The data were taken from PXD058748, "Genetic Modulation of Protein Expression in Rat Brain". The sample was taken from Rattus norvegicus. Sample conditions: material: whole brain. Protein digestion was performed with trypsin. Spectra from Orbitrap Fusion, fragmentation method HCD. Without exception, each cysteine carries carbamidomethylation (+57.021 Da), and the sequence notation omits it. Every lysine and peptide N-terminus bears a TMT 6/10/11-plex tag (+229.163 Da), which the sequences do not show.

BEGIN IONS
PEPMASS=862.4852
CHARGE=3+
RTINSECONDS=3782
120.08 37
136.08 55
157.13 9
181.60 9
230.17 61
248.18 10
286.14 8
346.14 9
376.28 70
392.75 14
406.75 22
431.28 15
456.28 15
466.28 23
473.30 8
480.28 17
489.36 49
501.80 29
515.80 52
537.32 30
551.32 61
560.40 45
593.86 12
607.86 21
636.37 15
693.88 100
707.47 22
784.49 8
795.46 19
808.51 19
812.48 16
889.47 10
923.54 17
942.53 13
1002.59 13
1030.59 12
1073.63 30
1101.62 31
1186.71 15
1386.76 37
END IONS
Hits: {"SRPLEFAAIGDYLDTFALK": 0.99}
Modified residues: only the fixed ones; Formula: C115[13C]8H191N25[15N]2O33; Theoretical neutral mass: 2584.4307 Da; Mass error: +1.2 ppm; Matched intensity: 83%; Bonds covered: 14 of 18; Neutral mass: 2584.434 Da; Residues the ladder does not order: S1-R2, P3-E5, Y12-L13
Interpreted peaks: F immonium at 120.08; Y immonium at 136.08; cleaved tag at 230.17; int(IGD) at 286.14; y1 at 376.28; b5++ at 406.75; b2-NH3 at 456.28; b2 at 473.30; b6++ at 480.28; y2 at 489.36; b7++ at 515.80; b8++ at 551.32; y3 at 560.40; b9++ at 607.86; b10++ at 636.37; b11++ at 693.88; y4 at 707.47; a5 at 784.49; b5-NH3 at 795.46; y5 at 808.51; b5 at 812.48; b14++ at 889.47; y6 at 923.54; b6-NH3 at 942.53; a7 at 1002.59; b7 at 1030.59; a8 at 1073.63; b8 at 1101.62; b11 at 1386.76